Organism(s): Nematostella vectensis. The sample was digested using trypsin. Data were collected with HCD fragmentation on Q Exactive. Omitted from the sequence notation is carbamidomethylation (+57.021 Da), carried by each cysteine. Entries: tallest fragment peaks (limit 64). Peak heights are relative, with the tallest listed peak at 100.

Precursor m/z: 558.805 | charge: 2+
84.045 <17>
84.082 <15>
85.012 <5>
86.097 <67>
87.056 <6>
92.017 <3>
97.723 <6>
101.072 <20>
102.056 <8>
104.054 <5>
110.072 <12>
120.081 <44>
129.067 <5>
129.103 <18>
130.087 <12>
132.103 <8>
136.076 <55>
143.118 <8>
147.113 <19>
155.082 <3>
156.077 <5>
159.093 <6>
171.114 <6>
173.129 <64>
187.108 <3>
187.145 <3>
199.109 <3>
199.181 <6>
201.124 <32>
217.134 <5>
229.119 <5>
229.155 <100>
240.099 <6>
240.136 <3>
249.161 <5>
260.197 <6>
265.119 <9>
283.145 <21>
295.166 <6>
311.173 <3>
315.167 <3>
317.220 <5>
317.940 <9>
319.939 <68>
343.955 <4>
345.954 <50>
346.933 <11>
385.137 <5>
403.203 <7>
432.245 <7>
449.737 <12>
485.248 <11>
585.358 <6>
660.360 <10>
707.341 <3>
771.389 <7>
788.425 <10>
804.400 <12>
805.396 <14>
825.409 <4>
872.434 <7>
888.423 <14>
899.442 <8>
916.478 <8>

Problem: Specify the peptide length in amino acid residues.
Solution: 10 residues.

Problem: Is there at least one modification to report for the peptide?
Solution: No modifications to list.

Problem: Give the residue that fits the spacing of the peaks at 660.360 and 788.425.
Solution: The difference is 128.065, which corresponds to glutamine (Q), residue mass 128.059.

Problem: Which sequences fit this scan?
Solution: SLQQDLDAVK
Estimated confidence: high

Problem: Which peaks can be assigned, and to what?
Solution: Q-NH3 immonium 84.05 | K-NH3 immonium 84.08 | L/I immonium 86.10 | Q immonium 101.07 | y_1-H2O 129.10 | y_1-NH3 130.09 | y_1 147.11 | a_2 173.13 | b_2 201.12 | y_2-NH3 229.16 | b_3-H2O 311.17 | y_3 317.22 | y_4 432.25 | y_8-H2O^2 449.74 | y_6 660.36 | y_7-NH3 771.39 | y_7 788.43 | y_8-NH3 899.44 | y_8 916.48

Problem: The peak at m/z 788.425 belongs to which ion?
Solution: Assignment for m/z 788.425: y_7, i.e. the last 7 residues (QDLDAVK), charge 1+.

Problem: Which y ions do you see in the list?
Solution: y1, y3, y4, y6, y7 and y8.

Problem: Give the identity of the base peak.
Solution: m/z 229.155 is assigned as y_2-NH3, that is, the last 2 residues (VK), charge 1+ after loss of ammonia.